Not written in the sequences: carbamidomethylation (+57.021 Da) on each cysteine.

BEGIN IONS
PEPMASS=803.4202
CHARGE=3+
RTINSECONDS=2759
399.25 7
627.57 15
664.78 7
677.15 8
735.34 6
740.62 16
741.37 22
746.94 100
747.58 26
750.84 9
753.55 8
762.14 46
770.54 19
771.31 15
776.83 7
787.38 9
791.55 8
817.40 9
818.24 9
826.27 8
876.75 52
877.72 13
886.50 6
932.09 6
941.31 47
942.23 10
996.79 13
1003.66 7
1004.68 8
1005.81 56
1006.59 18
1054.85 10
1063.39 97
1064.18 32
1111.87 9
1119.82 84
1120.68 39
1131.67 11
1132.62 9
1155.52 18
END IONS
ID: VALDEETQGLVHISEVTHGFVK (0.99)
Formula: C107H170N28O35 | Calculated monoisotopic mass: 2407.2383 Da | Precursor error: +0.2 ppm | Share of listed intensity explained: 66% | Bond coverage: 12 of 21 | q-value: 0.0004 | Protein's organism: Bacillus subtilis | Termini: one end was not made by the enzyme | Residues whose order the peaks leave open: V1-A2, G9-L10, H12-I13, S14-E15, V16-V21
Labelled peaks:
399.25 → b4
627.57 → y11^2+
677.15 → y12^2+
746.94 → b14^2+ or y20^3+
762.14 → y14^2+
770.54 → y21^3+ or y7-17
787.38 → y7
826.27 → y15^2+
876.75 → y16^2+
886.50 → b8
932.09 → y17-18^2+
941.31 → y17^2+
1003.66 → y9
1005.81 → y18^2+
1063.39 → y19^2+
1119.82 → y20^2+
1131.67 → b21^2+
1155.52 → b11

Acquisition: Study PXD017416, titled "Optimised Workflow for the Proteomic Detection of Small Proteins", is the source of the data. Sample origin: Bacillus subtilis subsp. subtilis str. 168. The sample: strain: 168 trp+; material: cells (intracellular proteins); extract: Lys-C digest; method: LTQ Orbitrap Elite, CID. Dissociation method: CID. The fragment scans are low resolution (about ±0.5 m/z).